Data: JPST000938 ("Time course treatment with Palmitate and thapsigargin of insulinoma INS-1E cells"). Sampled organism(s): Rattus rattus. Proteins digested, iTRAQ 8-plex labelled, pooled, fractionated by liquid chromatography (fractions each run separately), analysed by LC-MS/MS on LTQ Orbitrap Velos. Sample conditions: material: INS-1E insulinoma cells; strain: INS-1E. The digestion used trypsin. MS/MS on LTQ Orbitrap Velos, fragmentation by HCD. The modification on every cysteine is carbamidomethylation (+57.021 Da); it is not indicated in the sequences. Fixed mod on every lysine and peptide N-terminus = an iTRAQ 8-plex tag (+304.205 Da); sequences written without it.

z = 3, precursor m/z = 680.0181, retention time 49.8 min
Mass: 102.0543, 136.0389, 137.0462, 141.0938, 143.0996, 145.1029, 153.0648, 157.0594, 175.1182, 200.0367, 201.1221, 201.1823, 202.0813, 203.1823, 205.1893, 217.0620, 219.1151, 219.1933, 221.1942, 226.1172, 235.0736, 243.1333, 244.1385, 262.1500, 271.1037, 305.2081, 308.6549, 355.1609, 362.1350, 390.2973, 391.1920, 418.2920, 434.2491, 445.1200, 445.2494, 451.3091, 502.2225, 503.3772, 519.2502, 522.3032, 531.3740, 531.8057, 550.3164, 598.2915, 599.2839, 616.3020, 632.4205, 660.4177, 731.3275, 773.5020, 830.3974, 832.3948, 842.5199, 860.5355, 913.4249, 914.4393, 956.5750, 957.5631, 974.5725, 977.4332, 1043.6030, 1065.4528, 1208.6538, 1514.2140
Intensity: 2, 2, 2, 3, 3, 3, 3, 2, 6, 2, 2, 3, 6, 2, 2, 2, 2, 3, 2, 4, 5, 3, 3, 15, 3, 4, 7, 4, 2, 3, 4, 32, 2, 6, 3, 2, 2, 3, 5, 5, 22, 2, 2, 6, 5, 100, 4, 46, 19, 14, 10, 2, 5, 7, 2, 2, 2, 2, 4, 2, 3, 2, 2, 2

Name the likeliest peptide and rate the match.
LLELSNSM[Oxidation]VDPQESR
Est. probability: 99%
Close rivals: n/a

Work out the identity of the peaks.
m/z 616.3020: y5
m/z 660.4177: b3
m/z 418.2920: b1
m/z 531.3740: b2
m/z 731.3275: y6
m/z 262.1500: y2
m/z 773.5020: b4
m/z 830.3974: y7
m/z 308.6549: y5++
m/z 860.5355: b5
m/z 175.1182: y1
m/z 598.2915: y5-H2O
m/z 202.0813: int(SN)
m/z 235.0736: int(SM[Oxidation])
m/z 519.2502: y4
m/z 842.5199: b5-H2O
m/z 226.1172: int(PQ)
m/z 391.1920: y3
m/z 974.5725: b6
m/z 355.1609: int(PQE)
m/z 305.2081: tag ion
m/z 632.4205: a3
m/z 1043.6030: b7-H2O
m/z 390.2973: a1
m/z 244.1385: y2-H2O
m/z 243.1333: int(LE)
m/z 102.0543: immonium E
m/z 956.5750: b6-H2O
m/z 502.2225: y4-NH3
m/z 217.0620: int(SM[Oxidation]-H2O)
m/z 957.5631: b6-H2O 13C
m/z 201.1221: int(LS)
m/z 362.1350: int(M[Oxidation]VD)
m/z 977.4332: y8
m/z 913.4249: y8-CH4SO
m/z 1208.6538: b8

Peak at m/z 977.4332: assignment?
The ion y8 gives the peak at m/z 977.4332; it corresponds to the last 8 residues (MVDPQESR), charge 1+.